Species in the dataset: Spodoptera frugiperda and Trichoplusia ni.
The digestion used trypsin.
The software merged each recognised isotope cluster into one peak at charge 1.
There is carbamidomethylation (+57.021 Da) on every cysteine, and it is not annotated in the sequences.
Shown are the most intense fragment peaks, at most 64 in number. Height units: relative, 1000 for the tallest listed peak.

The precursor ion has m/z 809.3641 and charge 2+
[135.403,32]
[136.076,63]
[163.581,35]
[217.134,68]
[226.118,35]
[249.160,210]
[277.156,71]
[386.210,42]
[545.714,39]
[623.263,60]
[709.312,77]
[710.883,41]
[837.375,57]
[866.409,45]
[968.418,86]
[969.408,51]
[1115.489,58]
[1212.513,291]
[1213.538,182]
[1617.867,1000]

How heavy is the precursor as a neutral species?
Taking the proton mass 1.00728 off the m/z and then multiplying by 2 gives 1616.714 Da.

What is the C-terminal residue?
Arginine, symbol R.

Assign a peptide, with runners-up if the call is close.
IYEPFMQYCPNR
Probability: 0.99
Lower-ranked matches: none

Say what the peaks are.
{"y3": 386.21, "y5": 709.31, "y6": 837.38, "y7": 968.42, "y8": 1115.49, "y9": 1212.51, "b2": 277.16, "a2": 249.16, "Imm-Y": 136.08}